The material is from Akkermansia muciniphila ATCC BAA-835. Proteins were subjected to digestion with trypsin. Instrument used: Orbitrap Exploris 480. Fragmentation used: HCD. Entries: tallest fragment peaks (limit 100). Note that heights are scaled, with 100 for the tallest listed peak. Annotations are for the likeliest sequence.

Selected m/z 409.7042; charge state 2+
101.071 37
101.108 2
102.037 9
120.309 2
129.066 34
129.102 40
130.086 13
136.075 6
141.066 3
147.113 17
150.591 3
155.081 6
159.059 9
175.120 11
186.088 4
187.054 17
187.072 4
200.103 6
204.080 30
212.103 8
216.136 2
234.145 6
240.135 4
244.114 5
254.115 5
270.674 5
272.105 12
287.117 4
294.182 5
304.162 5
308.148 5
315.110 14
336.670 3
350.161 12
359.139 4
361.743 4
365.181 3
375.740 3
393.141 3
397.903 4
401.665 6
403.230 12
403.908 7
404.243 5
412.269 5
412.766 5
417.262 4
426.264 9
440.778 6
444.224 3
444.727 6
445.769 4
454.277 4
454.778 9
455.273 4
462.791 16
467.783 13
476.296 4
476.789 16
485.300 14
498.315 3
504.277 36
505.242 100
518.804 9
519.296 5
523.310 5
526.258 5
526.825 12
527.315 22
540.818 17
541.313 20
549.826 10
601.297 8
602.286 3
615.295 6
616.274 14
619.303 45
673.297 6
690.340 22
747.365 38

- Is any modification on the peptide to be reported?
  No reportable modification.

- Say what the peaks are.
  y5 619.303; y7 747.365; a2 101.071; y4 504.277; b2 129.066; y6 690.340; y3 403.230; y1 175.120; y5-H2O 601.297; b3 200.103; y2 304.162; y6-H2O^2+ 336.670; y7-H2O^2+ 365.181

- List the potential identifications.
    AGADTVER (confidence 0.99)